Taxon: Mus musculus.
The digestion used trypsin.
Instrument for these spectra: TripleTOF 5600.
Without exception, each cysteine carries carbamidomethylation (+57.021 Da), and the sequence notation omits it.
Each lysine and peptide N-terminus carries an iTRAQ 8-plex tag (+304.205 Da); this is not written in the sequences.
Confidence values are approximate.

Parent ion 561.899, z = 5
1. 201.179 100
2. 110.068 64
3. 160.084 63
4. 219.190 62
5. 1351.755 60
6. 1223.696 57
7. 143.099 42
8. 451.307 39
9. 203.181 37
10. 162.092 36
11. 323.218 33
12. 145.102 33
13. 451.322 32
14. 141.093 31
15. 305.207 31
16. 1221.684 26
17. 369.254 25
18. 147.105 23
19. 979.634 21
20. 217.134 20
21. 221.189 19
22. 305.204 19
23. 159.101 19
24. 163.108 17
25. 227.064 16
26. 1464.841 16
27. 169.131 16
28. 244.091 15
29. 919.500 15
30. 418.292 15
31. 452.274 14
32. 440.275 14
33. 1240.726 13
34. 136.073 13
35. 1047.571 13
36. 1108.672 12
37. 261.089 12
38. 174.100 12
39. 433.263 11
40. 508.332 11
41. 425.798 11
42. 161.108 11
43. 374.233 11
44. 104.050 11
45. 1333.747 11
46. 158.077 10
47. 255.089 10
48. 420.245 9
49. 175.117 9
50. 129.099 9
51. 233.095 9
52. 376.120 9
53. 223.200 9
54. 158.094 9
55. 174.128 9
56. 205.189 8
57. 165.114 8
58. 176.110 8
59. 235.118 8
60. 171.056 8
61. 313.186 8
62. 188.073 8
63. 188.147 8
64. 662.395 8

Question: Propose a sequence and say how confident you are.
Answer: KLEEDQIIMEDQNCK (99%)

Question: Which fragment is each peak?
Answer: b6 = 1351.755; b5 = 1223.696; y1 = 451.307; b1²⁺ = 369.254; b3 = 979.634; b7 = 1464.841; b10²⁺ = 919.500; b4 = 1108.672; b2²⁺ = 425.798; M immonium = 104.050; b6-H2O = 1333.747

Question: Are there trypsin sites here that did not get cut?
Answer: Yes: after K1 (1 in all).

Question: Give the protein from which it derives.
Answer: Myosin-9 (Myh9, Q8VDD5), residues 975 to 989.

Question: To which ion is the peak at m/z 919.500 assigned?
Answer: That's b10²⁺ at m/z 919.500, in other words the first 10 residues (KLEEDQIIME), charge 2+.

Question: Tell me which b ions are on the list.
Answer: b1, b2, b3, b4, b5, b6, b7 and b10.